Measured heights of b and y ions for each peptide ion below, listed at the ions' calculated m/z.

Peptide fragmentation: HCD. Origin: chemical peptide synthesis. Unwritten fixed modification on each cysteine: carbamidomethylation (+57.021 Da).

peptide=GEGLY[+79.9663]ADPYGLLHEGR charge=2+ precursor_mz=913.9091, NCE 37
175.119 0.03 "y1", 187.071 0.07 "b2", 232.140 0.11 "y2", 244.093 0.19 "b3",
357.177 0.04 "b4", 361.183 0.07 "y3", 472.751 0.01 "y8 2+", 498.242 0.16 "y4",
521.277 0.07 "y9 2+", 578.791 0.01 "y10 2+", 600.207 0.07 "b5", 611.326 0.13 "y5",
671.244 0.01 "b6", 724.410 0.05 "y6", 781.432 0.17 "y7", 786.271 0.02 "b7",
944.495 0.06 "y8", 1041.548 1.00 "y9", 1156.575 0.10 "y10", 1227.612 0.09 "y11",
1470.641 0.03 "y12"

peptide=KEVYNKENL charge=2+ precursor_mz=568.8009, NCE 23
132.102 0.04 "y1", 246.145 0.35 "y2", 258.145 0.15 "b2", 357.213 0.48 "b3",
375.187 0.08 "y3", 446.232 0.09 "b7 2+", 503.254 0.78 "b8 2+", 520.277 0.24 "b4",
617.325 0.33 "y5", 634.320 0.19 "b5", 762.414 0.26 "b6", 780.389 0.54 "y6",
879.457 0.91 "y7", 891.457 0.30 "b7", 1008.500 1.00 "y8"

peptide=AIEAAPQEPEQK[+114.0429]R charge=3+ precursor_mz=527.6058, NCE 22
185.128 0.25 "b2", 314.171 0.06 "b3", 385.208 0.04 "b4", 386.209 0.11 "y5 2+",
450.730 0.01 "y6 2+", 456.245 0.05 "b5", 563.286 0.76 "y8 2+", 598.805 0.23 "y9 2+",
634.323 0.25 "y10 2+", 681.357 0.02 "b7", 698.844 1.00 "y11 2+", 755.386 0.01 "y12 2+",
771.411 0.16 "y5", 810.399 0.01 "b8", 900.453 0.03 "y6", 1125.565 0.02 "y8"

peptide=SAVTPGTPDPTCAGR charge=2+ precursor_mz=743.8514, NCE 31
159.076 0.14 "b2", 175.119 0.14 "y1", 232.140 0.03 "y2", 258.145 0.35 "b3",
303.178 0.09 "y3", 359.193 0.36 "b4", 437.198 0.11 "y8 2+", 487.722 0.07 "y9 2+",
564.759 0.62 "y11 2+", 614.314 0.06 "b7", 615.283 0.27 "y12 2+", 661.309 0.80 "y6",
776.336 0.04 "y7", 873.388 0.71 "y8", 974.436 0.06 "y9", 1031.458 0.14 "y10",
1128.510 1.00 "y11", 1229.558 0.28 "y12"

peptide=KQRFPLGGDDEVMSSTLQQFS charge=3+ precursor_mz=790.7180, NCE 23
106.050 0.06 "y1", 253.118 0.49 "y2", 381.177 0.17 "y3", 385.737 0.02 "b6 2+",
500.272 0.03 "b9 2+", 509.235 0.07 "y4", 557.786 0.03 "b10 2+", 560.330 0.01 "b4",
622.320 0.08 "y5", 671.841 0.20 "b12 2+", 723.367 0.02 "y6", 737.361 0.24 "b13 2+",
780.877 0.12 "b14 2+", 824.393 0.11 "b15 2+", 874.917 0.42 "b16 2+", 931.459 0.72 "b17 2+",
995.489 0.72 "b18 2+", 1028.472 0.02 "y9", 1059.518 1.00 "b19 2+", 1133.052 0.02 "b20 2+"

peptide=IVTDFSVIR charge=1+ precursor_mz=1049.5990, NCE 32
175.119 0.30 "y1", 213.160 0.07 "b2", 288.203 0.04 "y2", 314.207 0.02 "b3",
387.271 0.04 "y3", 429.234 0.08 "b4", 474.303 0.05 "y4", 576.303 0.05 "b5",
621.372 1.00 "y5", 663.335 0.10 "b6", 736.399 0.06 "y6", 762.403 0.04 "b7",
936.515 0.02 "y8"

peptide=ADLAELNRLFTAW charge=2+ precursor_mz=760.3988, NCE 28
187.071 0.05 "b2", 205.097 1.00 "y1", 276.134 0.63 "y2", 300.155 0.34 "b3",
371.193 0.17 "b4", 377.182 0.16 "y3", 442.235 0.09 "b8 2+", 498.777 0.06 "b9 2+",
500.235 0.15 "b5", 524.250 0.08 "y4", 572.311 0.06 "b10 2+", 610.825 0.02 "y10 2+",
613.319 0.08 "b6", 622.835 0.15 "b11 2+", 637.334 0.03 "y5", 658.354 0.08 "b12 2+",
667.367 0.03 "y11 2+", 793.436 0.14 "y6", 883.463 0.17 "b8", 907.478 0.33 "y7",
996.547 0.29 "b9", 1020.562 0.30 "y8", 1143.616 0.44 "b10", 1149.605 0.28 "y9",
1220.642 0.18 "y10", 1244.663 0.32 "b11", 1315.700 0.46 "b12"

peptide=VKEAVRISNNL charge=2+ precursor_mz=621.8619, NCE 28
228.171 0.15 "b2", 246.145 0.02 "y2", 357.213 0.08 "b3", 360.188 0.02 "y3",
428.250 0.03 "b4", 499.293 0.04 "b9 2+", 556.315 0.15 "b10 2+", 572.328 0.37 "y10 2+",
683.420 0.05 "b6", 716.405 0.11 "y6", 796.504 0.04 "b7", 815.473 0.09 "y7",
883.536 0.03 "b8", 886.510 0.30 "y8", 997.579 0.10 "b9", 1015.553 1.00 "y9",
1143.648 0.03 "y10"

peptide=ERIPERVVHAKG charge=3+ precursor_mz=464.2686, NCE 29
204.134 0.28 "y2", 275.171 0.13 "y3", 286.151 0.01 "b2", 383.738 0.04 "y7 2+",
391.219 0.08 "b6 2+", 399.235 0.04 "b3", 412.230 0.02 "y4", 440.754 0.02 "b7 2+",
490.288 0.23 "b8 2+", 553.327 0.02 "y10 2+", 558.817 0.92 "b9 2+", 594.336 1.00 "b10 2+",
625.330 0.04 "b5"

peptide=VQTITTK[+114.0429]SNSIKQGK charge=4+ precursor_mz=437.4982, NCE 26
147.113 0.04 "y1", 204.134 0.03 "y2", 228.134 0.27 "b2", 329.182 0.09 "b3",
330.706 0.02 "y6 2+", 332.193 0.05 "y3", 368.544 0.05 "y9 3+", 387.727 0.03 "y7 2+",
402.226 0.12 "y10 3+", 431.243 0.29 "y8 2+", 435.909 0.16 "y11 3+", 442.266 0.06 "b4",
460.288 0.08 "y4", 473.604 0.09 "y12 3+", 507.286 0.18 "y13 3+", 543.314 0.04 "b5",
544.291 0.65 "b9 2+", 549.972 0.07 "y14 3+", 552.312 0.33 "y9 2+", 602.836 0.42 "y10 2+",
644.361 0.07 "b6", 653.360 1.00 "y11 2+", 660.404 0.06 "y6", 709.902 0.11 "y12 2+",
760.426 0.03 "y13 2+", 774.447 0.02 "y7", 861.479 0.06 "y8"

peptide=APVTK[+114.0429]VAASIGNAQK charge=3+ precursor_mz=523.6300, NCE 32
147.113 0.13 "y1", 169.097 0.19 "b2", 268.166 0.07 "b3", 275.171 0.08 "y2",
315.682 0.04 "y6 2+", 346.208 0.09 "y3", 355.713 0.07 "b6 2+", 359.198 0.03 "y7 2+",
369.213 0.05 "b4", 391.232 0.03 "b7 2+", 460.251 0.09 "y4", 470.267 0.03 "b9 2+",
517.273 1.00 "y5", 600.838 0.05 "y11 2+", 611.351 0.09 "b5", 612.341 0.04 "b12 2+",
630.357 0.33 "y6", 651.362 0.06 "y12 2+", 710.420 0.16 "b6", 717.389 0.59 "y7",
749.423 0.04 "y14 2+", 781.457 0.14 "b7", 788.426 0.40 "y8", 852.494 0.07 "b8",
859.463 0.30 "y9", 939.526 0.07 "b9", 958.532 0.11 "y10"

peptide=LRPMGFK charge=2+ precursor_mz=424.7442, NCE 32
147.113 0.65 "y1", 270.192 0.35 "b2", 278.157 0.06 "b5 2+", 290.152 0.02 "y5 2+",
294.181 0.14 "y2", 351.203 0.16 "y3", 368.202 0.04 "y6 2+", 482.243 0.05 "y4",
498.286 0.12 "b4", 555.307 1.00 "b5", 579.296 0.32 "y5", 702.376 0.51 "b6",
735.397 0.05 "y6"